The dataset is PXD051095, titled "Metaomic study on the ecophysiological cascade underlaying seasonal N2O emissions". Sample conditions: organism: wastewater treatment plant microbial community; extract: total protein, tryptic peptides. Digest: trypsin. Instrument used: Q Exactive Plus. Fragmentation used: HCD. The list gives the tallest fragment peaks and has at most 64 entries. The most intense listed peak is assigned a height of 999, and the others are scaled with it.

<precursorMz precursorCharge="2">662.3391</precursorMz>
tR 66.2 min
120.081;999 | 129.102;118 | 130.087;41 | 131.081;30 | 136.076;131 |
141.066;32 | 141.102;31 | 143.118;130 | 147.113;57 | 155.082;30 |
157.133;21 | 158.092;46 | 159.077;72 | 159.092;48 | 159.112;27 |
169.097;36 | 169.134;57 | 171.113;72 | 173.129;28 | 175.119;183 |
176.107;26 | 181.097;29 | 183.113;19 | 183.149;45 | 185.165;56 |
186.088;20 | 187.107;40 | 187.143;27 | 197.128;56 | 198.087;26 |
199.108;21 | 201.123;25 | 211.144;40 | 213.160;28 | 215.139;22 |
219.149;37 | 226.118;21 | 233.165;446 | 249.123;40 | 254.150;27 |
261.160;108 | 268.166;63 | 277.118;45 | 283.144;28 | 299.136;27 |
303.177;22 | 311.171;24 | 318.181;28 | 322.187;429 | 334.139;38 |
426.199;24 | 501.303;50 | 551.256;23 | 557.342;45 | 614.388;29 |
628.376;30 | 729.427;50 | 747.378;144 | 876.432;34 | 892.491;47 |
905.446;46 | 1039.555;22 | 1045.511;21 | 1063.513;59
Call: FLGTGTPVNDFR
Chance of being right: 99%
Modifications: none; Molecular formula: C60H90N16O18; Monoisotopic mass: 1322.6619 Da; Precursor mass error: +1.3 ppm; Matched intensity: 66%; Bond coverage: 7 of 11; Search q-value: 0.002; Source protein: SLH domain-containing protein (BN381_720001, R4Z7G1); Order not shown by the fragments: F1-L2, G5-T6, P7-V8, N9-D10
Peaks accounted for:
120.081,F immonium
233.165,a2
322.187,y2
175.119,y1
747.378,y6
143.118,internal LG-28
261.160,b2
159.077,internal GT
171.113,internal LG
1063.513,y10
169.134,internal PV-28
197.128,internal PV
158.092,y1-17
905.446,y8
141.066,internal GT-18
131.081,internal GT-28
181.097,internal TP-18
318.181,b3
426.199,internal PVND
311.171,internal PVN
551.256,y4
1045.511,y10-18
199.108,internal TP